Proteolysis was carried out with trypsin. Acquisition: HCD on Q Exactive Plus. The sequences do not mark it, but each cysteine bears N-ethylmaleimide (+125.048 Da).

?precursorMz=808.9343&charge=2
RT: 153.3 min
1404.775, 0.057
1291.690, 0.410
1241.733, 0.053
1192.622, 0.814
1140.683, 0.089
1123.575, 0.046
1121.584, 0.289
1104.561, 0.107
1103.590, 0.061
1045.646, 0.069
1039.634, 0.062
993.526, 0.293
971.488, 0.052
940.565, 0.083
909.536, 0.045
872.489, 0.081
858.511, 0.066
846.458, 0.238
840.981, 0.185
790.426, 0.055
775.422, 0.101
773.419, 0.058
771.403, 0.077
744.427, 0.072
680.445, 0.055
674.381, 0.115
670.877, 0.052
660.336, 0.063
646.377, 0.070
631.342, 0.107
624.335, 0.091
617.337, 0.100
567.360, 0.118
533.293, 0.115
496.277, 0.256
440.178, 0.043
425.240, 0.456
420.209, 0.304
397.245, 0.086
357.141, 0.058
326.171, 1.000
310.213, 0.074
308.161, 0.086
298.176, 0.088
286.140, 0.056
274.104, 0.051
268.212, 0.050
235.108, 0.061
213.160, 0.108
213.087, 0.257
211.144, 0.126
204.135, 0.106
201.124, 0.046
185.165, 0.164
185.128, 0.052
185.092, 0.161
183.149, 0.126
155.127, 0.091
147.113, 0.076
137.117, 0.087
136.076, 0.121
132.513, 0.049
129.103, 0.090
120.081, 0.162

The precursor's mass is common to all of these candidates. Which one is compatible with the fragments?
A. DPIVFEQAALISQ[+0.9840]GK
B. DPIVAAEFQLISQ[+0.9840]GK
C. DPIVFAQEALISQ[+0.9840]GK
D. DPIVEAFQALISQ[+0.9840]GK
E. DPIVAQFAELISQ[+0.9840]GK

Choice E, DPIVAQFAELISQ[+0.9840]GK. How many b and y ions does each candidate match? 12 for A, 14 for B, 14 for C, 12 for D and 19 for E.

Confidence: 0.95
Annotation:
y1+	147.113
y2+	204.135
y4+	420.209
y5+	533.293
y6+	646.377
y7+	775.422
y8+	846.458
y9+	993.526
y10+	1121.584
y11+	1192.622
y12+	1291.690
y13+	1404.775
b2+	213.087
b3+	326.171
b4+	425.240
b5+	496.277
b6+	624.335
b7+	771.403
b9+	971.488
y1-H2O+	129.103
y10-NH3+	1104.561
b3-H2O+	308.161
a2+	185.092
a3+	298.176
a4+	397.245
internal PI-CO	183.149
internal IV-CO	185.165
internal IS	201.124
internal PI	211.144
internal IV	213.160
internal SQ[+0.9840]G	274.104
internal PIV	310.213
imm. F	120.081